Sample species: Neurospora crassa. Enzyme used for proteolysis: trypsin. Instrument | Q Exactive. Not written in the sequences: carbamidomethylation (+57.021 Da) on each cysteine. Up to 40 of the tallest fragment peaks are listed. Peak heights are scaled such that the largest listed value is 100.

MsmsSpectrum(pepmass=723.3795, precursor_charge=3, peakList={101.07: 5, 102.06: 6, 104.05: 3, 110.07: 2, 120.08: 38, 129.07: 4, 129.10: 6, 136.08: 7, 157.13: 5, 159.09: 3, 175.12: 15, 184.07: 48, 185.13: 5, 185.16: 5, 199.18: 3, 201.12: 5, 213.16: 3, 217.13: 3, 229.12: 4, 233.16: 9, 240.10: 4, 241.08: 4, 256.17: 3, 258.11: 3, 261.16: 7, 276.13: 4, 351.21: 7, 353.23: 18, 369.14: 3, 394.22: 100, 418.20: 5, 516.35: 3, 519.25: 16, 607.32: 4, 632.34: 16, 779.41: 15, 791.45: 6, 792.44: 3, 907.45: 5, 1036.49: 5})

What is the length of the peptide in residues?
Number of residues: 18.

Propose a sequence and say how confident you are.
- LFFQALALVEEQFLTQDR (very likely, 90%)

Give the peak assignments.
- y1, 175.12
- y3, 418.20
- y4, 519.25
- y5, 632.34
- y6, 779.41
- b2, 261.16
- b5, 607.32
- b7, 791.45
- a2, 233.16
- int. ALA, 256.17
- Q immonium, 101.07
- E immonium, 102.06
- F immonium, 120.08

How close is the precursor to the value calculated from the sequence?
m/z calculated: 723.3844. Resulting error: -6.8 ppm.

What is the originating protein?
Proteasome regulatory particle (rpn-7, Q7RZ97), residues 364 to 381.

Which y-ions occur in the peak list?
y1, y3, y4, y5 and y6.

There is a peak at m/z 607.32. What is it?
The peak at m/z 607.32 comes from b5, that is, the first 5 residues (LFFQA), charge 1+.